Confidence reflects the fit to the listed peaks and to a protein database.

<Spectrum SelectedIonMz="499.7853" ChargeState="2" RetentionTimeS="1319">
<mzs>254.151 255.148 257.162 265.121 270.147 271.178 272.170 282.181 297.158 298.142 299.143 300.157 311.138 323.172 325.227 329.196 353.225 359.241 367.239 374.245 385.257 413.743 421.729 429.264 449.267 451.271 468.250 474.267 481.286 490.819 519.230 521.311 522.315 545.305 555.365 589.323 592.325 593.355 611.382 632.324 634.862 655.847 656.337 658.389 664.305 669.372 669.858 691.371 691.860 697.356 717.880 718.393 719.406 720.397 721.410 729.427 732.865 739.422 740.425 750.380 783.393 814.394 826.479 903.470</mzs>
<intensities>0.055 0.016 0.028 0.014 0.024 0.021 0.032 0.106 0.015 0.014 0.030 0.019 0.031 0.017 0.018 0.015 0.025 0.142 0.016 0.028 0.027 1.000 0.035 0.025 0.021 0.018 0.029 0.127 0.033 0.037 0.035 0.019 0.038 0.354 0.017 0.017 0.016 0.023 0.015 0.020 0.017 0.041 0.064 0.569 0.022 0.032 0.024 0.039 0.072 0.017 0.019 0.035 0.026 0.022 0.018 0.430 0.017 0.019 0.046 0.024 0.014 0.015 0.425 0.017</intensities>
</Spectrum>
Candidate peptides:
- TAPALADLAR (near certain)
Bonds covered: 7 of 9
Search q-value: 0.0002
From protein: Polyketide synthase type I (MXAN_4526, Q1D3S9)
Residues: 487-496
Organism: Myxococcus xanthus
Observed mass: 997.556 Da
Order not shown by the fragments: L8-R10
Annotated peaks:
- 270.147: b3
- 282.181: internal-PAL
- 300.157: internal-LAD
- 323.172: b4-H2O
- 359.241: y3
- 413.743: y8++
- 449.267: y9++
- 474.267: y4
- 545.305: y5
- 658.389: y6
- 729.427: y7
- 826.479: y8

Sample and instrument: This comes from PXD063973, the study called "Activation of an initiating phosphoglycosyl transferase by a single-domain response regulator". The sample analysed here came from Myxococcus xanthus DK 1622. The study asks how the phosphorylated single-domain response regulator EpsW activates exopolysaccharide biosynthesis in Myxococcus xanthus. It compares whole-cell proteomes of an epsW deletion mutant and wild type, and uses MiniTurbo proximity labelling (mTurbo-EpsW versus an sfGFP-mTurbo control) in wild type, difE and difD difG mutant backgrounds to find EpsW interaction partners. Sample conditions: strain: DK1622 background; material: cells. Digestion: trypsin. Precursors were fragmented using HCD; instrument: Orbitrap Exploris 480.